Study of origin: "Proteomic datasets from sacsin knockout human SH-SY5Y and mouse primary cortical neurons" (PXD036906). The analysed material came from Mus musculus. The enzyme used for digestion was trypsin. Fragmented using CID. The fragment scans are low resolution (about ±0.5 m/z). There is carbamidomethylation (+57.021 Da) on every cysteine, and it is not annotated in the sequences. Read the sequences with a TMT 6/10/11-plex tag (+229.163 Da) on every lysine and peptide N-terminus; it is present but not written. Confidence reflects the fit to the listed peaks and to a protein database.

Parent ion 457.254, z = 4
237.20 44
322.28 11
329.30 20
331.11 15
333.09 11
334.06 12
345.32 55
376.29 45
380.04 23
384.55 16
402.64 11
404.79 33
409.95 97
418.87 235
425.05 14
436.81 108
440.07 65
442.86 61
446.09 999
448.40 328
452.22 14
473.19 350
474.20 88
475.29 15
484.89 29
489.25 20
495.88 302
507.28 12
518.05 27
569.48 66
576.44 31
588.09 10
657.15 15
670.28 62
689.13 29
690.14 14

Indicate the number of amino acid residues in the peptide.
Its length is 12 residues.

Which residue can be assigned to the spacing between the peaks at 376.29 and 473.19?
With a residue mass of 97.05, proline (P) matches the gap of 96.90.

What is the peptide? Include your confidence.
IMNTFSVM[Oxidation]PSPK
Estimated confidence: secure, 99%

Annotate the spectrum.
237.20 → y2(2+)
376.29 → y1
418.87 → b5(2+)
446.09 → a2
473.19 → y2
495.88 → y7(2+)
569.48 → y8(2+)
576.44 → b8-18(2+)
689.13 → b4
690.14 → b4 iso1

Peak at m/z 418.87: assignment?
m/z 418.87 is assigned as b5(2+), that is, the first 5 residues (IMNTF), charge 2+.

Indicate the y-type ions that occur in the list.
y1, y2, y7 and y8.

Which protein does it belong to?
Tubulin beta-6 chain (Tubb6, Q922F4), residues 163 to 174; it is shared, with other genes numbering 2.